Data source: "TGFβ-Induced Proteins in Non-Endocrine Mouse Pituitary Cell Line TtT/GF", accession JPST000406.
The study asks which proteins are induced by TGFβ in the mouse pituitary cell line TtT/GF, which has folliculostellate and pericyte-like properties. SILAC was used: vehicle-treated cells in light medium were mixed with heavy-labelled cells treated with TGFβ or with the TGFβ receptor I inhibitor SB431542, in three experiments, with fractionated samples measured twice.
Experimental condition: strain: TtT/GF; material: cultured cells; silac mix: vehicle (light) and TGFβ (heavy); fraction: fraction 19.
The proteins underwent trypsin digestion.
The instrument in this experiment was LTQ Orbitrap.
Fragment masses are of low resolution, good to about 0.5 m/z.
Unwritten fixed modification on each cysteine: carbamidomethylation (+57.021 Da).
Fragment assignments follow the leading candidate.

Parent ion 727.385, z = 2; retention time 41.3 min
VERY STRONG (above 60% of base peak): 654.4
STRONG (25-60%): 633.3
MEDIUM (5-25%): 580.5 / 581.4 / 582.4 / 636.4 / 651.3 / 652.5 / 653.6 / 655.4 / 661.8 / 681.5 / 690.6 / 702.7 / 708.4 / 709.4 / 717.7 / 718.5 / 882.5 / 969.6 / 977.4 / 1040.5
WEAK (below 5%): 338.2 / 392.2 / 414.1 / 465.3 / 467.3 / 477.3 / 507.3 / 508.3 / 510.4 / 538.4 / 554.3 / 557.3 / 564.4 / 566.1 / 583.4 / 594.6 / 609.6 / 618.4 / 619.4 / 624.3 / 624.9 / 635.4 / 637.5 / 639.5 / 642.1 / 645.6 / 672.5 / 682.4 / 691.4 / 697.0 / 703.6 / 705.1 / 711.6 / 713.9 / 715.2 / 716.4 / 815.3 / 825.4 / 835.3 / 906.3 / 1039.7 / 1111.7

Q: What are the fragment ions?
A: 414.1 b5, 477.3 y4, 633.3 y13(2+), 639.5 y5, 661.8 y14(2+), 718.5 precursor-H2O(2+), 815.3 b10, 825.4 y7, 882.5 y8, 969.6 y9, 977.4 b11, 1040.5 y10

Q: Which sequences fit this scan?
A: MGPGAASGGER(+6)PNLK(+6) - 99%